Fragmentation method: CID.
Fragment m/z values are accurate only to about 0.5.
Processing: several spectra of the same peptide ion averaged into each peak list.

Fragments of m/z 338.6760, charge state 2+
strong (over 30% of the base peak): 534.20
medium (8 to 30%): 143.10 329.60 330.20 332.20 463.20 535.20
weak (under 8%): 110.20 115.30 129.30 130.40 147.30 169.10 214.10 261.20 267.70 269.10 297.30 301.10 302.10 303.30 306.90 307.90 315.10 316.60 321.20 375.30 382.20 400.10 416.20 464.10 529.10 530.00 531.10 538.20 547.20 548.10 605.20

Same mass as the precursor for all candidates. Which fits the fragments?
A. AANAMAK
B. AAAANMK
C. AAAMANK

Result: C, AAAMANK.

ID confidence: 99%
Peaks accounted for:
b2: 143.10
b3: 214.10
y5++: 267.70
parent-H2O++: 329.60
y3: 332.20
b5: 416.20
y4: 463.20
y4 M+1: 464.10
y5: 534.20
y5 M+1: 535.20
y6: 605.20